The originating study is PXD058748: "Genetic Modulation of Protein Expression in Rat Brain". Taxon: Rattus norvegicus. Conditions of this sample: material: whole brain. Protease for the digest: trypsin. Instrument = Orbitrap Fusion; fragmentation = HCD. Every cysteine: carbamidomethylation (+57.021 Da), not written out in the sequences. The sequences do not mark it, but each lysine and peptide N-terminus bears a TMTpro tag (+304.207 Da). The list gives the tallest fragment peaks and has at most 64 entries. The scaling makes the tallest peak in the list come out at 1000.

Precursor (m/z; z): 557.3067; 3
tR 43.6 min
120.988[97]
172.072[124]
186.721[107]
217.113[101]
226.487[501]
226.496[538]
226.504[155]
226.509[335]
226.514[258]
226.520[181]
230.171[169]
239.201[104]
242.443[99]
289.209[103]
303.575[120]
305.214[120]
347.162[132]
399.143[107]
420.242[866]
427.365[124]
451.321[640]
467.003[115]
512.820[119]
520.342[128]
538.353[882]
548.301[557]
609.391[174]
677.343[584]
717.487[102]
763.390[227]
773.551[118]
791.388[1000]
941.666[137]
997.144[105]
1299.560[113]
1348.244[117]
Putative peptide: DQENVGNASK, probability 99%
Molecular formula: C57[13C]14H118N16[15N]4O25
Precursor error: +3.3 ppm
Intensity explained: 56%
Bonds covered: 7 of 9
Protein's organism: Rattus norvegicus
Stretches of unproven order: V5-N7
Fragment assignments:
| m/z | ion |
|---|---|
| 172.072 | internal GN |
| 305.214 | cleaved tag |
| 420.242 | b1 |
| 451.321 | y1 |
| 520.342 | y2-H2O |
| 538.353 | y2 |
| 548.301 | b2 |
| 609.391 | y3 |
| 677.343 | b3 |
| 763.390 | a4 |
| 791.388 | b4 |